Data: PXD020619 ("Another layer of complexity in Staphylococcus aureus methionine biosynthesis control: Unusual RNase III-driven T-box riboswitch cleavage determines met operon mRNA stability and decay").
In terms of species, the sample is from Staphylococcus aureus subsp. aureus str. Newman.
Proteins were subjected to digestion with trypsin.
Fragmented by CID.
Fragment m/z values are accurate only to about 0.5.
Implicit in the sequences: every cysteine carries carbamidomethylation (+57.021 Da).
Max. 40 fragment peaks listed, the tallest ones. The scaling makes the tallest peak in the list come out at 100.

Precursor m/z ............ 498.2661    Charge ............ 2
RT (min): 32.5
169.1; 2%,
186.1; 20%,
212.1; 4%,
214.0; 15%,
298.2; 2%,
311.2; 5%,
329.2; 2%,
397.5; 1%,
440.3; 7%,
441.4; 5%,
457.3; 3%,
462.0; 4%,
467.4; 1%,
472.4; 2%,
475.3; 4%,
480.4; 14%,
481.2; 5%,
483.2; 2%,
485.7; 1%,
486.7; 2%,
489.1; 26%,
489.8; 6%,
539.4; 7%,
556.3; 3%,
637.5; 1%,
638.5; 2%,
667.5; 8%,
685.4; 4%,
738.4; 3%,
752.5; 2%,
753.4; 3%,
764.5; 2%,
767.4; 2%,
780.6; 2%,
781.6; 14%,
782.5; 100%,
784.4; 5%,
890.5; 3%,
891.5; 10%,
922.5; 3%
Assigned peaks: 186.1 (a2); 212.1 (y2); 214.0 (b2); 329.2 (b3); 457.3 (b4); 489.1 (precursor-18^2); 556.3 (b5); 667.5 (y6); 685.4 (b6); 767.4 (b7-17); 782.5 (y7); 784.4 (b7)
Call: NVDQVEVGK(+8.01)
Confidence in the match: 0.99
Other candidates: -
Mods: a heavy SILAC label on K9
Elemental formula: C35[13C]6H70N10[15N]2O16
Backbone bonds with an ion: 6 of 8
Neutral mass: 994.518 Da
Order taken from the database: N1-V2, G8-K9